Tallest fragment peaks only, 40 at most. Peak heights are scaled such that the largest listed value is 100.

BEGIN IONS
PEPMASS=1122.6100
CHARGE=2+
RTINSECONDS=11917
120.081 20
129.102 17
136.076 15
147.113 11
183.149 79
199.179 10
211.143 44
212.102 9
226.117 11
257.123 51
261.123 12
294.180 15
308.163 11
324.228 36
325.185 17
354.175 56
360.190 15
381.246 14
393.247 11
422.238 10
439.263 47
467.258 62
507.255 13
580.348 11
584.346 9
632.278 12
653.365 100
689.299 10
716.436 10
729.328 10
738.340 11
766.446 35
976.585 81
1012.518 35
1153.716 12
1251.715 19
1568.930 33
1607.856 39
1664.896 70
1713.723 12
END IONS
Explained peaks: 147.113 y1, 294.180 y2, 393.247 y3, 653.365 y5, 766.446 y6, 976.585 y8, 1251.715 y10, 1607.856 y13, 1664.896 y14, 257.123 b2, 354.175 b3, 467.258 b4, 580.348 b5, 129.102 y1-H2O, 439.263 a4, 183.149 int(PI-CO), 211.143 int(PI), 212.102 int(NP), 226.117 int(PQ), 261.123 int(PY), 324.228 int(PIL), 325.185 int(NPI), 360.190 int(PYV), 381.246 int(PILG), 507.255 int(PYVF), 120.081 imm. F, 136.076 imm. Y
Possible peptides:
1. (carb)-VNPILGPQMFQPILPYVFK (prob. 0.99)
Elemental formula: C109H166N24O25S
Precursor mass error: -5.4 ppm
Bond coverage: 12 of 18

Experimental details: Derived from Homo sapiens. Experimental condition: run type: fraction series; strain: HEK293; material: cells; dose: 1 mg peptide; fraction: 04. Proteolysis: trypsin. MS/MS fragmentation: HCD.